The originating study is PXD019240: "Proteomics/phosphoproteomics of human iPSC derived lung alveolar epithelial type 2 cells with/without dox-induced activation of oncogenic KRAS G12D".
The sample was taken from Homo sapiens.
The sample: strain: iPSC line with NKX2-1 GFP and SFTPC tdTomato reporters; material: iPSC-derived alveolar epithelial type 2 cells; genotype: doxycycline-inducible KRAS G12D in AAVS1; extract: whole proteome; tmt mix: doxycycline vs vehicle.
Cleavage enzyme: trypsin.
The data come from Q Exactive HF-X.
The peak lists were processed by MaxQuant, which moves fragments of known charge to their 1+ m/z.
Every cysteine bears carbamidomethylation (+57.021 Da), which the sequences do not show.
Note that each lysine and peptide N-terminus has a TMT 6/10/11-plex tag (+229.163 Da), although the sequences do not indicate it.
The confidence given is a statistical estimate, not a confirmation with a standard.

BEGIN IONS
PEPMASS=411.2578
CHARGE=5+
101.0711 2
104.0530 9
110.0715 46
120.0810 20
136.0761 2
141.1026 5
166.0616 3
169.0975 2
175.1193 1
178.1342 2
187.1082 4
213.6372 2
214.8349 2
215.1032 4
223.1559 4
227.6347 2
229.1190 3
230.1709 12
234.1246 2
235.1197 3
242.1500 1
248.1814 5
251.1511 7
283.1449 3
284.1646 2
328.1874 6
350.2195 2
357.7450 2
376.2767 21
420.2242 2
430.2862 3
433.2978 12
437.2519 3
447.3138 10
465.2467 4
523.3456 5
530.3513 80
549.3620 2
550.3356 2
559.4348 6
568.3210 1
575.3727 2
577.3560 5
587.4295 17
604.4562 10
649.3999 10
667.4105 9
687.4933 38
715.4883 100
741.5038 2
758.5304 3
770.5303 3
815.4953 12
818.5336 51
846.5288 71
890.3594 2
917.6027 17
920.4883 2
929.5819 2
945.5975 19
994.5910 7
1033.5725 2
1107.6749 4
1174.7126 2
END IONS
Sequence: KQMVIDVLHPGK (prob. 99%)
Modified residues: only the fixed ones | Precursor error: -0.4 ppm | Protein's organism: Homo sapiens | Neutral mass: 2051.253 Da
Annotation: 101.0711 (imm(Q)), 104.0530 (imm(M)), 110.0715 (imm(H)), 187.1082 (internal-DV-CO), 215.1032 (internal-DV), 223.1559 (internal-LH-CO), 229.1190 (internal-ID), 230.1709 (intact tag), 235.1197 (internal-HP), 251.1511 (internal-LH), 328.1874 (internal-VID), 350.2195 (internal-VLH), 376.2767 (y1), 433.2978 (y2), 465.2467 (internal-DVLH), 530.3513 (y3), 559.4348 (a1), 587.4295 (b1), 649.3999 (y4-H2O), 667.4105 (y4), 687.4933 (a2), 715.4883 (b2), 818.5336 (a3), 846.5288 (b3), 917.6027 (a4), 945.5975 (b4), 994.5910 (y7), 1107.6749 (y8)